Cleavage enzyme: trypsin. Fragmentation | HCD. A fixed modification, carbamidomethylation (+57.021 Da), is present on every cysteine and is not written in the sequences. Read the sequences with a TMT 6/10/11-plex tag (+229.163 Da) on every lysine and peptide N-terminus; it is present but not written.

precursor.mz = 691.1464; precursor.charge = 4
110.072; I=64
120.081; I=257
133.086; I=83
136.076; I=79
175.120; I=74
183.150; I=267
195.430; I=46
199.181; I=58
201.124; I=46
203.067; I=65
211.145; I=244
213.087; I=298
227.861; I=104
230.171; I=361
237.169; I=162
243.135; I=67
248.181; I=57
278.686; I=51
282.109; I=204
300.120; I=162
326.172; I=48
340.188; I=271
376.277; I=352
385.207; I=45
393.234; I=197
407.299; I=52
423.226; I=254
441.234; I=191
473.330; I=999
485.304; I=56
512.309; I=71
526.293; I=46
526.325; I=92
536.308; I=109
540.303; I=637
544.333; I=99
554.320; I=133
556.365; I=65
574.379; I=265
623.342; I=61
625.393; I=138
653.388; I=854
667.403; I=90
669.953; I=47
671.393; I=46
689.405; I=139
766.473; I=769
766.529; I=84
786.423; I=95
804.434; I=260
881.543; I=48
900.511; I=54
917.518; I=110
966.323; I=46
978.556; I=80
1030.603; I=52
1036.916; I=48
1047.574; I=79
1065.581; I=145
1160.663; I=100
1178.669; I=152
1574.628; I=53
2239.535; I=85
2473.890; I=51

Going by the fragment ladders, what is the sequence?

Precursor at m/z 691.1464 and 4+, hence neutral mass 2760.556 Da.

With water plus a proton (19.018) as the starting point, the y ladder from the C-terminus reads:
y1 376.277: +357.259 = K(+229.16)
y2 473.330: +97.053 = P
y3 574.379: +101.049 = T
y4 689.405: +115.026 = D
y5 804.434: +115.029 = D
y6 917.518: +113.084 = L/I
y7 1030.603: +113.085 = L/I
The whole peptide (MH+) lies 1730.96 above the last y ion, matching a stretch that the mass alone does not identify

b series | from N-terminus | start H+ (1.007):
b1 393.234: +392.227 = Y with the terminal +229.16
b2 540.303: +147.069 = F
b3 653.388: +113.085 = L/I
b4 766.473: +113.085 = L/I
b6 978.556: +212.083 = possibly D + P (order not shown)
b7 1065.581: +87.025 = S
b8 1178.669: +113.088 = L/I

Between the cleavages of b 1178.669 and y 1030.603, by the precursor mass: 553.30 = a stretch that the mass alone does not identify

Reading, N- to C-terminus: YFLL<212.083>SL<553.30>LLDDTPK (unresolved stretches are given as masses). Read L as L or I.

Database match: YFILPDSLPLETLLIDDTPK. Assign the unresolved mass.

- PD: calculated 212.080, observed 212.083
- PLETL: calculated 553.311, observed 553.30
Its calculated mass is 2760.561 Da, and the precursor gives 2760.556.

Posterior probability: 99%
Peak assignments: 376.277: y1 +K; 473.330: y2 +P; 237.169: y2 2+; 574.379: y3 +T; 689.405: y4 +D; 804.434: y5 +D; 917.518: y6 +I; 1030.603: y7 +L; 393.234: b1 +Y; 540.303: b2 +F; 653.388: b3 +I; 766.473: b4 +L; 978.556: b6 +PD; 1065.581: b7 +S; 1178.669: b8 +L; 556.365: y3-H2O; 278.686: y3-H2O 2+; 671.393: y4-H2O; 786.423: y5-H2O; 1047.574: b7-H2O; 1160.663: b8-H2O; 512.309: a2; 625.393: a3; 183.150: internal-LP-CO; 201.124: internal-SL; 203.067: internal-DS; 211.145: internal-LP; 213.087: internal-PD; 243.135: internal-LE; 282.109: internal-PDS-H2O; 300.120: internal-PDS; 326.172: internal-LPD; 340.188: internal-PLE; 441.234: internal-PLET; 554.320: internal-PLETL; 623.342: internal-PDSLPL; 667.403: internal-PLETLL; 120.081: immonium F; 136.076: immonium Y; 230.171: tag ion